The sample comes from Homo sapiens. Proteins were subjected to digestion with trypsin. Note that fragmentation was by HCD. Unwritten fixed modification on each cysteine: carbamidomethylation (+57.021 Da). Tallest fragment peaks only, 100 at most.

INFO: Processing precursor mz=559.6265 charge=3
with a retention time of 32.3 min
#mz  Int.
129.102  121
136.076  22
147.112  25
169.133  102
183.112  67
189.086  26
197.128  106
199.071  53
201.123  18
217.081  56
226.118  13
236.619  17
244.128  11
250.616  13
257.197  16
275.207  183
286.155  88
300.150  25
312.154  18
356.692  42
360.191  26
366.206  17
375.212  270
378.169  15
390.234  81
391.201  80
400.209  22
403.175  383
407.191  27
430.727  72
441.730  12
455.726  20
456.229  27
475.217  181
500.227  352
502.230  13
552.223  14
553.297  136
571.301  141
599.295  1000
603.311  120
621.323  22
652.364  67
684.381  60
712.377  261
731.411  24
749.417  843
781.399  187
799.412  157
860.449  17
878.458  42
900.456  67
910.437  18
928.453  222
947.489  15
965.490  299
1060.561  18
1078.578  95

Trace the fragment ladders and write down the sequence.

Precursor: m/z 559.6265; charge: 3+; neutral mass: 1675.858 Da.

y series, C-terminal residue first, counted from water plus a proton (19.018):
y1 147.112: +128.094 = K
y2 275.207: +128.095 = K
y3 390.234: +115.027 = D
y4 553.297: +163.063 = Y
y5 652.364: +99.067 = V
y6 749.417: +97.053 = P
y7 878.458: +129.041 = E
y8 965.490: +87.032 = S
y9 1078.578: +113.088 = L/I
Remaining mass between the last y ion and MH+: 598.29 = a gap, not read here

b series (read from the N-terminus; start 1.007, a proton):
b 403.175: +402.168 = a gap, not read here
b 500.227: +97.052 = P
b 599.295: +99.068 = V
b 712.377: +113.082 = L/I
b 799.412: +87.035 = S
b 928.453: +129.041 = E

What the steps support is <402.168>PVLSEPVYDKK; they leave the rest open. Read L as L or I.

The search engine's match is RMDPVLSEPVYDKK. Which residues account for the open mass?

Gap 402.168 -> RMD (402.169)
Whole peptide: calculated 1675.860 Da, measured 1675.858.

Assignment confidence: secure
Matched peaks: 129.10 y1-18, 136.08 imm Y, 147.11 y1, 169.13 PV-28 internal, 183.11 LS-18 internal, 189.09 SE-28 internal, 197.13 PV internal, 199.07 SE-18 internal, 201.12 LS internal, 217.08 SE internal, 244.13 DK internal, 250.62 b4^2, 257.20 y2-18, 275.21 y2, 300.15 b5^2, 312.15 DPV internal, 356.69 b6^2, 360.19 PVY internal, 366.21 y6-18^2, 375.21 y6^2, 390.23 y3, 391.20 b7-18^2, 400.21 b7^2, 403.18 b3, 407.19 YDK internal, 430.73 y7-18^2, 455.73 b8-18^2, 475.22 PVYD internal, 500.23 b4, 553.30 y4, 571.30 a5, 599.30 b5, 603.31 PVYDK internal, 652.36 y5, 684.38 a6, 712.38 b6, 731.41 y6-18, 749.42 y6, 781.40 b7-18, 799.41 b7, 860.45 y7-18, 878.46 y7, 900.46 a8, 910.44 b8-18, 928.45 b8, 947.49 y8-18, 965.49 y8, 1060.56 y9-18, 1078.58 y9